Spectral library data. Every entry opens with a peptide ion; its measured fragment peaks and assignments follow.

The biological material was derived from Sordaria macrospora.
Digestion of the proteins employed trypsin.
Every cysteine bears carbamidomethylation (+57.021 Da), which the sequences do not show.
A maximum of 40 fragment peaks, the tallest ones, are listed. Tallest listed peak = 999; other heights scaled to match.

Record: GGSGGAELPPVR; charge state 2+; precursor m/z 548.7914
84.081 25
86.097 25 Imm-L/I
115.050 30 b2
129.066 21 int GA
129.102 53
145.061 21 int GS
175.119 79 y1
184.071 71 b3-H2O
186.087 22 int GGA
196.071 25
201.087 23 int AE
213.098 21
241.093 62 b4-H2O
259.104 23 b4
298.114 49 b5-H2O
316.125 22 b5
324.129 19
351.141 19
369.151 104 b6-H2O
371.240 61 y3
384.150 21
402.162 22
403.156 72
450.284 24 y4-H2O
451.266 66 y4-NH3
468.293 999 y4
480.185 45
498.193 62 b7-H2O
515.208 28
516.206 24 b7
581.377 334 y5
593.266 26
602.326 19
611.281 51 b8-H2O
629.251 29
692.404 39 y6-H2O
710.418 296 y6
781.455 160 y7
838.479 163 y8
895.500 86 y9
Est. probability: 99%

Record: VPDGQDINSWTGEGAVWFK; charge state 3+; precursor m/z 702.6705
147.110 148 y1
159.091 999 Imm-W
187.070 67 int GE
187.087 44
197.129 51 b2
201.124 50
213.086 91 int PD
274.119 57 int SW
294.180 203 y2
398.165 155 int PDGQ
414.198 42 int GQDI
463.714 44
480.262 358 y3
497.235 45 b5
513.191 187 int PDGQD
579.325 76 y4
612.261 211 b6
626.274 127 int PDGQDI
645.355 67
697.342 48
707.388 279 y6
708.378 201
725.339 208 b7
740.325 56
762.403 41
805.385 74 y14^2
836.440 55 y7
837.430 58
839.382 232 b8
893.452 852 y8
908.406 130 b9-H2O
909.397 144 b9-NH3
918.467 137
926.413 198 b9
977.444 48
994.493 394 y9
1010.670 42
1067.477 138
1267.609 47 y11
1587.390 44
Est. probability: 98%